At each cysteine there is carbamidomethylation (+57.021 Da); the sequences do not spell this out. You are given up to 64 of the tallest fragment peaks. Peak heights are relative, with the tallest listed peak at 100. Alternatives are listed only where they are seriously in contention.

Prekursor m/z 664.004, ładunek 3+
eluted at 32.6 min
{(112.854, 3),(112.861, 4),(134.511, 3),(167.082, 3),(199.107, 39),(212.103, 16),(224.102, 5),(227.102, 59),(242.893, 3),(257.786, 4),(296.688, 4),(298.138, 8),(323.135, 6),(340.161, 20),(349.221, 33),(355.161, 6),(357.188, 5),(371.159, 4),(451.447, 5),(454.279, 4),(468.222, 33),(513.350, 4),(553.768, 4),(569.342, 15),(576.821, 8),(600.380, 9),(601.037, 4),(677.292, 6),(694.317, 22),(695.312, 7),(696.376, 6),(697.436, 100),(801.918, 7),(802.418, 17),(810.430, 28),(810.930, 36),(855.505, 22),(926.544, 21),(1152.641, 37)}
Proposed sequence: GSPEPNQQPEAGTPSLRPK
Probability correct: 90%
Modifications: none
Share of listed intensity explained: 85%
From protein: Fibroblast growth factor-binding protein 2 (FGFBP2, Q9BYJ0)
Precursor neutral mass: 1988.990 Da
Residues whose order the peaks leave open: G1-E4, P5-Q8, P9-E10, G12-T13, L16-K19
Peaks accounted for:
{(112.854, 3) ?,(112.861, 4) ?,(134.511, 3) ?,(167.082, 3) ?,(199.107, 39) int TP,(212.103, 16) int PN,(224.102, 5) b3-H2O,(227.102, 59) int PE,(242.893, 3) ?,(257.786, 4) ?,(296.688, 4) ?,(298.138, 8) int PEA,(323.135, 6) ?,(340.161, 20) int PNQ,(349.221, 33) y6²⁺,(355.161, 6) int QPE,(357.188, 5) ?,(371.159, 4) b4,(451.447, 5) ?,(454.279, 4) int PSLR,(468.222, 33) int PNQQ,(513.350, 4) y4,(553.768, 4) ?,(569.342, 15) ?,(576.821, 8) y11²⁺,(600.380, 9) y5,(601.037, 4) ?,(677.292, 6) ?,(694.317, 22) int PEPNQQ,(695.312, 7) ?,(696.376, 6) y13-NH3²⁺,(697.436, 100) y6,(801.918, 7) y15-NH3²⁺,(802.418, 17) ?,(810.430, 28) y15²⁺,(810.930, 36) y15²⁺ iso1,(855.505, 22) y8,(926.544, 21) y9,(1152.641, 37) y11}

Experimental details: Taxonomy: Homo sapiens. Proteolysis was carried out with trypsin. Peptides were fragmented with HCD.